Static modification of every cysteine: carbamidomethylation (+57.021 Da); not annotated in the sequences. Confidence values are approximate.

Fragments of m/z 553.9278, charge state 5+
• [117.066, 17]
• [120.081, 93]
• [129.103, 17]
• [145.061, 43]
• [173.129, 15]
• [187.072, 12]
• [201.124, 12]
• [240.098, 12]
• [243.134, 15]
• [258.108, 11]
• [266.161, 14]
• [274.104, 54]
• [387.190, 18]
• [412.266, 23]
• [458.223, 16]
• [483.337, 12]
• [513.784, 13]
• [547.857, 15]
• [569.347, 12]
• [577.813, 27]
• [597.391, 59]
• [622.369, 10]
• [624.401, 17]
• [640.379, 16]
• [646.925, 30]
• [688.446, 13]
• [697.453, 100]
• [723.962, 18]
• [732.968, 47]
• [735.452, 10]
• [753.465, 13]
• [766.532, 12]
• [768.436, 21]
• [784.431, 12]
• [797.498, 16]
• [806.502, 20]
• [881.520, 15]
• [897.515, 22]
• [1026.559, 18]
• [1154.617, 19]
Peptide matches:
  SGELAVRALEQFATVVEAKLIKHKK [very high, 99%]
Formula: C125H213N35O35; Cleavages seen: 16 of 24; Organism: Homo sapiens; Order not fixed by the main ion series: S1-G2, V6-A8, A18-K19, L20-K22, H23-K25
Annotated peaks: 412.266 -> y3; 766.532 -> y6; 483.337 -> y8²⁺; 547.857 -> y9²⁺; 597.391 -> y10²⁺; 646.925 -> y11²⁺; 697.453 -> y12²⁺; 732.968 -> y13²⁺; 806.502 -> y14²⁺; 145.061 -> b2; 274.104 -> b3; 387.190 -> b4; 458.223 -> b5; 784.431 -> b8; 897.515 -> b9; 1026.559 -> b10; 513.784 -> b10²⁺; 1154.617 -> b11; 577.813 -> b11²⁺; 129.103 -> y1-H2O; 688.446 -> y12-H2O²⁺; 723.962 -> y13-H2O²⁺; 797.498 -> y14-H2O²⁺; 117.066 -> a2; 173.129 -> internal-TV-CO; 187.072 -> internal-GE; 201.124 -> internal-TV; 240.098 -> internal-EQ-H2O; 243.134 -> internal-EL; 258.108 -> internal-EQ; 266.161 -> internal-KH; 120.081 -> Imm-F

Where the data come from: Source organism: Homo sapiens. The protein sample was treated with trypsin for digestion. Tandem mass spectra were obtained by HCD.